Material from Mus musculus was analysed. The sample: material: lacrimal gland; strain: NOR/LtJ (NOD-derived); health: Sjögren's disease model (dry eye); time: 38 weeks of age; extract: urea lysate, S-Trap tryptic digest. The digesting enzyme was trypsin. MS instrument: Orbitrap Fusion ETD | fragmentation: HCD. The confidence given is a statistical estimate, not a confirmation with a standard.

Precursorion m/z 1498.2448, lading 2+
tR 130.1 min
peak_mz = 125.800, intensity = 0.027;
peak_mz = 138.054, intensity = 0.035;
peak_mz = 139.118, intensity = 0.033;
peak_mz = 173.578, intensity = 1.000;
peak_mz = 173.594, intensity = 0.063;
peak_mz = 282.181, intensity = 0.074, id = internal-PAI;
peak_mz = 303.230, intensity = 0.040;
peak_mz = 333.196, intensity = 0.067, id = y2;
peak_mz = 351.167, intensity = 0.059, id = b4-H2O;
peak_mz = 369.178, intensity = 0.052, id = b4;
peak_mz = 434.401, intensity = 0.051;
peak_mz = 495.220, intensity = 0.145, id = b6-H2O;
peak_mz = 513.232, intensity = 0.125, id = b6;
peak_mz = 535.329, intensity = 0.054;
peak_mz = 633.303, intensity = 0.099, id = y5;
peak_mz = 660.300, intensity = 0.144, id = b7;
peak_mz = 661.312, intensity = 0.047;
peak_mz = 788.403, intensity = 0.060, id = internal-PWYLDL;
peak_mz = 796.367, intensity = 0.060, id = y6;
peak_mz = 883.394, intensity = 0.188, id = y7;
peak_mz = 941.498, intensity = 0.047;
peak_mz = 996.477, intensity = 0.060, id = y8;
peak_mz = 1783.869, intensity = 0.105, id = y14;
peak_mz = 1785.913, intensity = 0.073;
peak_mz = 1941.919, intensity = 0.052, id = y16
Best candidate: [-17.0265]-QVTGSGFPAILSAPWYLDLISYGQDWK (0.90)
Molecular formula: C143H203N31O40 | Matched intensity: 47% | Cleavages seen: 10 of 26 | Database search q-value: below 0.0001 | Taxon: Mus musculus | Residues whose order the peaks leave open: Q1-G4, S5-G6, P8-L11, S12-A13, P14-L19, G23-D25, W26-K27